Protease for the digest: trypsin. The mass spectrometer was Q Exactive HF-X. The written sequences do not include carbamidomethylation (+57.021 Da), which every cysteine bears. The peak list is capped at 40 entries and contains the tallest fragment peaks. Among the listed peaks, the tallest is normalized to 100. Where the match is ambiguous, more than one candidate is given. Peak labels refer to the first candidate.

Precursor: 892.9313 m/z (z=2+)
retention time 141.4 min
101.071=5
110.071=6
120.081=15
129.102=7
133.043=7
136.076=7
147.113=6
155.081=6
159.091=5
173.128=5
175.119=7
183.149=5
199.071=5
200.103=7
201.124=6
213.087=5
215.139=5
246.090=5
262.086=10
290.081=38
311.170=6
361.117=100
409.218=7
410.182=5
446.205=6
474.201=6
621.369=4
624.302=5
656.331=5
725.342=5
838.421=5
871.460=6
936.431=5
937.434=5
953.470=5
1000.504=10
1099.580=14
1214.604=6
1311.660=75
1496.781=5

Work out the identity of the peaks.
y1 +R 175.119, y3 +FS 409.218, y5 +LV 621.369, y7 +SY 871.460, y8 +E 1000.504, y9 +V 1099.580, y10 +D 1214.604, y11 +P 1311.660, y11++ 656.331, b2 +CE 290.081, b3 +A 361.117, b4 +L 474.201, a1 133.043, a2 262.086, a4 446.205, internal PD 213.087, imm(F) 120.081, imm(Y) 136.076

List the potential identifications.
CEALPDVESYLVFSR (99%)

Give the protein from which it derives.
Nidogen (DPMN_084863, A0A9D3YF19, Dreissena polymorpha), residues 957 to 971 (not unique: other genes encoding it, 1).

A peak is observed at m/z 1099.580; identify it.
The peak at m/z 1099.580 is y9: the last 9 residues (VESYLVFSR), charge 1+.

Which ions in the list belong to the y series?
y1, y3, y5, y7, y8, y9, y10 and y11.

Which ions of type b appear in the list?
b2, b3 and b4.